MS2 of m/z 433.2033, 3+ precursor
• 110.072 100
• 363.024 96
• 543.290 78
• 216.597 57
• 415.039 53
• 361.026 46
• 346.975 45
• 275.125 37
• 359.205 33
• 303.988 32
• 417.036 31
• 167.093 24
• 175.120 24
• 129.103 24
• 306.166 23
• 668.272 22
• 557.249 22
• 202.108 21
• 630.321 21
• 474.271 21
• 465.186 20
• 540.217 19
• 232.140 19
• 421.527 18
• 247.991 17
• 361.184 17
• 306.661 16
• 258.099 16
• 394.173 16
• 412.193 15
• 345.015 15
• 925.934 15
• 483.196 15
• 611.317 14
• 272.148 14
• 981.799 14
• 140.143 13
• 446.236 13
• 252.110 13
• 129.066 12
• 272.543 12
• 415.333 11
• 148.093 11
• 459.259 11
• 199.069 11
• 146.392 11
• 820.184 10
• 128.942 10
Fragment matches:
m/z 175.120: y1 +R
m/z 359.205: y3 +PS
m/z 446.236: y4 +S
m/z 543.290: y5 +P
m/z 272.148: y5++
m/z 630.321: y6 +S
m/z 252.110: b2 +H[Carbamidomethyl]G
m/z 483.196: b5 +SGS
m/z 540.217: b6 +G
m/z 668.272: b7 +Q
m/z 306.661: y6-H2O++
m/z 465.186: b5-H2O
m/z 167.093: a1
m/z 110.072: Imm-H
Sequence: H[Carbamidomethyl]GSGSGQSPSPSR - 65%; or [Carbamidomethyl]-HGSGSGQSPSPSR - 10%
The fragments leave the site open.
Observed mass: 1296.588 Da

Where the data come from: The origin of the sample is Homo sapiens. enzyme=trypsin. Fragmentation: HCD; instrument: Q Exactive.